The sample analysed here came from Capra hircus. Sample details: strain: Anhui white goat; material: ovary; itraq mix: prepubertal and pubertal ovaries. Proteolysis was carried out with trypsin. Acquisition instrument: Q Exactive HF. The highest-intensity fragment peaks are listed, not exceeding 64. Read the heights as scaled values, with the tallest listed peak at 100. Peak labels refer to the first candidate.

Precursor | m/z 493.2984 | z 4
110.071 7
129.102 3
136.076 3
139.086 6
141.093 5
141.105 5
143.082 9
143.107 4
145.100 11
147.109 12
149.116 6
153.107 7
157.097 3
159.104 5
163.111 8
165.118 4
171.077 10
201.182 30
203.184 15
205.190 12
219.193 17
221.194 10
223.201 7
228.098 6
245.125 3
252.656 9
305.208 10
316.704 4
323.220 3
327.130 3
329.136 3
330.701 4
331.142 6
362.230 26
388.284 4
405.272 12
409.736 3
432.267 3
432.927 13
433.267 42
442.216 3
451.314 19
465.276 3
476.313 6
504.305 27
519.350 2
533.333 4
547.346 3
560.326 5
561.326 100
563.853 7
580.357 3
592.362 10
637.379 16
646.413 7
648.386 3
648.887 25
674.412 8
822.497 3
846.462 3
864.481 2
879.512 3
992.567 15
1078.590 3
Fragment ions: 561.326 [b4], 433.267 [b2], 504.305 [b3], 362.230 [b1], 648.887 [y7 2+], 451.314 [y1], 637.379 [y3], 432.927 [y7 3+], 405.272 [a2], 305.208 [tag ion], 592.362 [y6 2+], 171.077 [internal-P[Oxidation]G], 143.082 [internal-AA], 674.412 [b5], 646.413 [a5], 563.853 [y5 2+], 476.313 [a3], 228.098 [internal-P[Oxidation]GG], 533.333 [a4], 580.357 [y2], 547.346 [internal-GGK[iTRAQ8plex]], 846.462 [internal-P[Oxidation]GGK[iTRAQ8plex]GE]
Top hit: [iTRAQ8plex]-GAAGIP[Oxidation]GGK[iTRAQ8plex]GEK[iTRAQ8plex] - 90%
Modified residues: an iTRAQ 8-plex tag on the N-terminus, oxidation on P6, an iTRAQ 8-plex tag on K9 and an iTRAQ 8-plex tag on K12
Molecular formula: C65[13C]21H148N23[15N]3O25
Calculated mass: 1969.1725 Da
Error: -4.0 ppm
Bonds covered: 10 of 11
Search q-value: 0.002
Neutral mass: 1969.164 Da
Stretches of unproven order: G8-K9